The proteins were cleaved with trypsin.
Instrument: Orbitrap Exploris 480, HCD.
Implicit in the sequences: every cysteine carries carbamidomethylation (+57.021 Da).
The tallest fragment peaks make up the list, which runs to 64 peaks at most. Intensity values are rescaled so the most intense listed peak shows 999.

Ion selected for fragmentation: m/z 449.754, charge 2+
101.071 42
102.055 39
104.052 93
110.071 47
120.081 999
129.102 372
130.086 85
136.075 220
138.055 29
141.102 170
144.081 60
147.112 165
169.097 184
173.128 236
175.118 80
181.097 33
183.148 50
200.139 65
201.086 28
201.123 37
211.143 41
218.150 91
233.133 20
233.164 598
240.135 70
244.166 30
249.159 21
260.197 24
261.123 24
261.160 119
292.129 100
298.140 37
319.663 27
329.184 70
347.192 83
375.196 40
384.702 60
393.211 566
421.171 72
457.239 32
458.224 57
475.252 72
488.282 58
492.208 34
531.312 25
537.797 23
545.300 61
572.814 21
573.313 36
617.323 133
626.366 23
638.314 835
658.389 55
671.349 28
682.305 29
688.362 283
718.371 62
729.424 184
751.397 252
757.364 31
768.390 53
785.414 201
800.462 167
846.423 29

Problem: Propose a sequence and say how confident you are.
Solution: IPAELAER, probability 0.99

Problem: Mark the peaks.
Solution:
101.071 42 none
102.055 39 imm. E
104.052 93 none
110.071 47 none
120.081 999 none
129.102 372 none
130.086 85 none
136.075 220 none
138.055 29 none
141.102 170 none
144.081 60 none
147.112 165 none
169.097 184 none
173.128 236 none
175.118 80 y1
181.097 33 none
183.148 50 a2
200.139 65 none
201.086 28 none
201.123 37 none
211.143 41 b2
218.150 91 none
233.133 20 none
233.164 598 none
240.135 70 none
244.166 30 none
249.159 21 none
260.197 24 none
261.123 24 none
261.160 119 none
292.129 100 none
298.140 37 internal PAE
319.663 27 none
329.184 70 none
347.192 83 none
375.196 40 y3
384.702 60 none
393.211 566 y7²⁺
421.171 72 none
457.239 32 none
458.224 57 none
475.252 72 none
488.282 58 y4
492.208 34 none
531.312 25 none
537.797 23 none
545.300 61 none
572.814 21 none
573.313 36 none
617.323 133 y5
626.366 23 none
638.314 835 none
658.389 55 none
671.349 28 none
682.305 29 none
688.362 283 y6
718.371 62 none
729.424 184 none
751.397 252 none
757.364 31 none
768.390 53 y7-NH3
785.414 201 y7
800.462 167 none
846.423 29 none

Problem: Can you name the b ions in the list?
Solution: b2.